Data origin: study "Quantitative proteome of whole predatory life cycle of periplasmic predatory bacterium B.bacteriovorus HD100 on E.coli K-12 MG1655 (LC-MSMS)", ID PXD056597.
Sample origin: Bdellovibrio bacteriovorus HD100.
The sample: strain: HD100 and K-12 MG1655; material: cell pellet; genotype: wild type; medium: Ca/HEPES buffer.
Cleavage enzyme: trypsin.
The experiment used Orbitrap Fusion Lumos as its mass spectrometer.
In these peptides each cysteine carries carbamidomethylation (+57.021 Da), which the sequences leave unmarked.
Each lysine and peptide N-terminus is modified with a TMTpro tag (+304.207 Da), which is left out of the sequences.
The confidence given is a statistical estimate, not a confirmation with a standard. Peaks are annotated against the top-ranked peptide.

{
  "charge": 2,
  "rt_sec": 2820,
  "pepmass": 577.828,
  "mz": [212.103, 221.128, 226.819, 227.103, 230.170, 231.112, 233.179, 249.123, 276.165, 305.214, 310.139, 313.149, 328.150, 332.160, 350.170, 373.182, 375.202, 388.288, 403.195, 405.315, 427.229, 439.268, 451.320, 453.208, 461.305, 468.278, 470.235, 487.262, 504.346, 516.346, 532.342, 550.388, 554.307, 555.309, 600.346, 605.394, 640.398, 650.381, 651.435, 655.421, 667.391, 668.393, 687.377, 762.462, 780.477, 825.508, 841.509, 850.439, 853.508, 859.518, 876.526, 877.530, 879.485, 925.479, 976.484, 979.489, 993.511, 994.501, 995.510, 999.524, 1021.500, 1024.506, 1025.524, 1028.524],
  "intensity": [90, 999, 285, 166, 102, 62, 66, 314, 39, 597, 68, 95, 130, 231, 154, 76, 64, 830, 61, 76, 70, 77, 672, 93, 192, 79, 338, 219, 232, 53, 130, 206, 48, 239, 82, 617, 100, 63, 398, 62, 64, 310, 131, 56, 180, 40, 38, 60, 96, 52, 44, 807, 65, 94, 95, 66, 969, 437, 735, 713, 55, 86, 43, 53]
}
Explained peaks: 276.165 is y2 +TR, 487.262 is y4 +PN, 600.346 is y5 +L, 687.377 is y6 +S, 468.278 is b1 +Y, 555.309 is b2 +S, 668.393 is b3 +L, 879.485 is b5 +PN, 373.182 is y3-17, 470.235 is y4-17, 650.381 is b3-18, 640.398 is a3, 305.214 is whole tag
Plausible peptides:
1. YSLPNTR 0.90
Mods: only the fixed ones | Theoretical neutral mass: 1153.6416 Da | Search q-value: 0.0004 | Protein: ATP-dependent Clp protease proteolytic subunit (clpP, Q6MH11) | Taxon: Bdellovibrio bacteriovorus | Stretches of unproven order: P4-N5, T6-R7